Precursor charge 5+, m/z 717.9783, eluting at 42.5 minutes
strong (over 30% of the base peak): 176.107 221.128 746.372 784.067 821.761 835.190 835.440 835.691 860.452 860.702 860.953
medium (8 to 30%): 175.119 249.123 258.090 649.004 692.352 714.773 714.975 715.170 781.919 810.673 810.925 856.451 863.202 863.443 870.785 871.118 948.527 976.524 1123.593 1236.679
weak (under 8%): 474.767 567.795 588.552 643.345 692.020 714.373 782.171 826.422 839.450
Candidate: FTVDRPFLFLIYEHRTSCLLFMGRVANPSR
Chance of being right: 90%
Formula: C165H253N45O41S2
Theoretical neutral mass: 3584.8537 Da
Precursor mass error: +0.4 ppm
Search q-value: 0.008
Precursor neutral mass: 3584.855 Da
Stretches of unproven order: F1-T2, V3-F7, H14-R15, T16-L20, F21-R24, V25-S29
Explained peaks:
835.440,a7
746.372,y19+++
784.067,y20+++
221.128,a2
821.761,y21+++
871.118,y22+++ isotope
976.524,b8
863.443,b7
649.004,y17+++
175.119,y1
1123.593,b9
249.123,b2
870.785,y22+++
692.352,y18+++ isotope
948.527,a8
1236.679,b10
826.422,y15++
692.020,y18+++
643.345,y6
839.450,y8-NH3
567.795,y10++
714.373,parent-H2O^5

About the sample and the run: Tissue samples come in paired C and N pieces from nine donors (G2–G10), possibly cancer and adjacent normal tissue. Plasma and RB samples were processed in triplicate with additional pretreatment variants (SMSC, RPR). Cleavage enzyme: trypsin. Fragmentation used: HCD.